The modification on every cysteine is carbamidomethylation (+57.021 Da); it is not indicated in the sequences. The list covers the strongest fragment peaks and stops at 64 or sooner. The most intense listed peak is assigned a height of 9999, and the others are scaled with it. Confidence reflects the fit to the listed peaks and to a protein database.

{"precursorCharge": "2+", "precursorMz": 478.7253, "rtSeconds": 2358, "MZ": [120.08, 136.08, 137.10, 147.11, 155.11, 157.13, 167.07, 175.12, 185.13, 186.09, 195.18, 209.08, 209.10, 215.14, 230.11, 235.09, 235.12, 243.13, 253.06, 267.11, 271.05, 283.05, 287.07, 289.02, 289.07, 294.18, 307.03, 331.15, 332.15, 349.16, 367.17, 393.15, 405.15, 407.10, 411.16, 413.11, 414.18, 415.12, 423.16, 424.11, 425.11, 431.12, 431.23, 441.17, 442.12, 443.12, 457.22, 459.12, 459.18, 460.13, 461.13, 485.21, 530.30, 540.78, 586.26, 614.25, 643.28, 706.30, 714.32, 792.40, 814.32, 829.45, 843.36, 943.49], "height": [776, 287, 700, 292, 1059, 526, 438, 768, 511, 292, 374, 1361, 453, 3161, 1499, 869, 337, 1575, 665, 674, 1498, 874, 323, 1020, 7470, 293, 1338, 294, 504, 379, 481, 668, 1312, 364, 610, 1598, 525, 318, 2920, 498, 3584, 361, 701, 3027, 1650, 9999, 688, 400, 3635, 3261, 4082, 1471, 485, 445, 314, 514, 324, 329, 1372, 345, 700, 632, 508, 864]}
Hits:
#1 LEAFEHPN | 80%
Measured neutral mass: 955.436 Da
Peak annotations: a(2) (215.14) | b(2) (243.13) | y(2) (230.11) | y(6) (714.32) | immonium F (120.08) | y(7) (843.36) | y(3) (367.17) | y(3)-H2O (349.16) | y(5) (643.28)

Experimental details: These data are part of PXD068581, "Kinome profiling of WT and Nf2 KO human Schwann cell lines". The origin of the sample is Homo sapiens. The sample: strain: hTERT ipn02.3 2lambda Schwann cell line; material: cultured Schwann cells; genotype: NF2 knockout; clone: NF2 knockout clone 3; medium: DMEM with 10% fetal bovine serum; extract: multiplexed kinase inhibitor bead (MIB) enrichment. Proteins were proteolysed with trypsin. The instrument was Q Exactive HF, and the fragmentation method was HCD.